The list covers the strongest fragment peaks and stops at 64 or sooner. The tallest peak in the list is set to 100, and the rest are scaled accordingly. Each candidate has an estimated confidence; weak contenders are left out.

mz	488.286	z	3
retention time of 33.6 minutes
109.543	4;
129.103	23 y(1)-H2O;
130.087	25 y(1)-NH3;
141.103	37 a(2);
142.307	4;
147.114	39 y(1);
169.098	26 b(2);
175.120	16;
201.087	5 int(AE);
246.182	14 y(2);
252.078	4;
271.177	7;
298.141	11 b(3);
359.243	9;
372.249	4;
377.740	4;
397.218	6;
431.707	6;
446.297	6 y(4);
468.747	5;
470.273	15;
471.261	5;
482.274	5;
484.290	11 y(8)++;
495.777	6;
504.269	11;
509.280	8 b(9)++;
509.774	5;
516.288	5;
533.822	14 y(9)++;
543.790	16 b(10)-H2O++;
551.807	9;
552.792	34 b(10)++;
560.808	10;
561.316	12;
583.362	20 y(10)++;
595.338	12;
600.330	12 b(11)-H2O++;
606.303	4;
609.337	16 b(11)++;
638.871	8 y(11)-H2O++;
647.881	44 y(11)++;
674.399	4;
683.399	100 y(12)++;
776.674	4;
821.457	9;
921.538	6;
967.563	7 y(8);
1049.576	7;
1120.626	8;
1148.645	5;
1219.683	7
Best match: PAEVVHRVESLVK (confidence 0.99)
Elemental formula: C65H111N19O19
Theoretical neutral mass: 1461.8304 Da
Explained intensity: 69%
Cleavages seen: 9 of 12
Protein: Alanine--tRNA ligase (alaS, A0A1M6ID53)
Measured neutral mass: 1461.836 Da
Cleavage: one end was not made by the enzyme
Order taken from the database: H6-E9

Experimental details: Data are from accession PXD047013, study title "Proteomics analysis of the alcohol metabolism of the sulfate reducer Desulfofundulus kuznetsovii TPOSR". Source organism: Desulfofundulus sp. TPOSR. Experimental condition: strain: TPOSR (DSM 110707); genome: GCF_011393055.1; material: cells; treatment: lactate (20 mM) as electron donor; time: mid-exponential phase. Proteins were subjected to digestion with trypsin. Precursors were fragmented using HCD; instrument: Orbitrap Exploris 480.